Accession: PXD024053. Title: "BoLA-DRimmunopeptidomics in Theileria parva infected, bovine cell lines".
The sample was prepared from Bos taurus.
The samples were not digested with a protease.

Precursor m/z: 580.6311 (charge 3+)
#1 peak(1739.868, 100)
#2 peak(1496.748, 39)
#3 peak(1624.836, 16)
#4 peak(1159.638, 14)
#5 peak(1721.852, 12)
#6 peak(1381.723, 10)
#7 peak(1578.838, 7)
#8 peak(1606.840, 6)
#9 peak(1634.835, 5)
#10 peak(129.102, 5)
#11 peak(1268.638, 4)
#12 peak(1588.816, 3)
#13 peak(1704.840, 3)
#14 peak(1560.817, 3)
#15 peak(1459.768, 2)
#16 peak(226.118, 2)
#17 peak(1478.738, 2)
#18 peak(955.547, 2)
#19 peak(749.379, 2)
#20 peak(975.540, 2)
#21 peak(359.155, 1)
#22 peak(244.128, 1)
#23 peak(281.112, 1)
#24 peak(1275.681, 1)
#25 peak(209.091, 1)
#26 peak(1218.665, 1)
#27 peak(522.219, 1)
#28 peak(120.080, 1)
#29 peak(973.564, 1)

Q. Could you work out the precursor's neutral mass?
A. It comes to 1738.871 Da, via (m/z − 1.00728) × 3.

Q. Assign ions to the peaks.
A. 281.112 [y2], 522.219 [y5], 1268.638 [y10], 1381.723 [y11], 1496.748 [y12], 1624.836 [y13], 244.128 [b2], 359.155 [b3], 1218.665 [b9], 1275.681 [b10], 1459.768 [b12], 1606.840 [b13], 1478.738 [y12-H2O], 226.118 [b2-H2O], 1588.816 [b13-H2O], 1578.838 [a13], 1739.868 [prec], 120.080 [immonium F]

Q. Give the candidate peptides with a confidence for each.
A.
#1 DKDLYIRWKGPSFD (0.99)

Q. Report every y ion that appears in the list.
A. y2, y5, y10, y11, y12 and y13.

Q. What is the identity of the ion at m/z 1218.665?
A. The peak at m/z 1218.665 is b9: the first 9 residues (DKDLYIRWK), charge 1+.

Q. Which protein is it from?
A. Dipeptidyl peptidase 3 (DPP3, A0AAA9T7D8), residues 451 to 464.

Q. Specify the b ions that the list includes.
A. b2, b3, b9, b10, b12 and b13.